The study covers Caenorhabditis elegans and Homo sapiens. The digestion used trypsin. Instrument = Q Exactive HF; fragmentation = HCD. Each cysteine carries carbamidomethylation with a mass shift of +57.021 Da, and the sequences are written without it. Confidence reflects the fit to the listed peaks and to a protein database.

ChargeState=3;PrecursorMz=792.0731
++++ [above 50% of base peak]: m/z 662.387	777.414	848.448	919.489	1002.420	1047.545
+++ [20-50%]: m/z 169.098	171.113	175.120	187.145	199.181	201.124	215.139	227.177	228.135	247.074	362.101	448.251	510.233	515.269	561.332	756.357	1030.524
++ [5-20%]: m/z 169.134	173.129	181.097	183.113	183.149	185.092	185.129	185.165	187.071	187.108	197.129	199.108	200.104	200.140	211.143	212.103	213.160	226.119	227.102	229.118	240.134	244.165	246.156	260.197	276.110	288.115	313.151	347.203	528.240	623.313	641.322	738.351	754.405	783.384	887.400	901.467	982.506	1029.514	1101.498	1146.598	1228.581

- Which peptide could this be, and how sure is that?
  LLPAGSGGTIDMDVQAADTITTAR [almost certain, 99%]

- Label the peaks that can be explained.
  m/z 169.098: int. PA
m/z 175.120: y1
m/z 183.149: int. LP-CO
m/z 187.071: int. AD
m/z 187.145: int. TI-CO
m/z 197.129: int. TI-H2O
m/z 199.181: a2
m/z 200.104: int. QA
m/z 200.140: int. VQ-CO
m/z 201.124: int. ID-CO
m/z 211.143: int. LP
m/z 215.139: int. TI
m/z 226.119: int. PAG
m/z 227.177: b2
m/z 228.135: int. VQ
m/z 229.118: int. ID
m/z 246.156: y2
m/z 247.074: int. DM
m/z 313.151: int. PAGS
m/z 347.203: y3
m/z 362.101: int. DMD
m/z 448.251: y4
m/z 515.269: y10-H2O++
m/z 561.332: y5
m/z 662.387: y6
m/z 754.405: b9
m/z 777.414: y7
m/z 848.448: y8
m/z 901.467: y9-H2O
m/z 919.489: y9
m/z 982.506: b11
m/z 1029.514: y10-H2O
m/z 1030.524: y10-NH3
m/z 1047.545: y10
m/z 1146.598: y11
m/z 1228.581: b13

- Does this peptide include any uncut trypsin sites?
  No.

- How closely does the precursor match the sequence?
  A theoretical m/z of 792.0688 puts the error at +5.4 ppm.

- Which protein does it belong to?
  CCR4-NOT transcription complex subunit let-711 (let-711, Q20937, Caenorhabditis elegans), residues 297 to 320.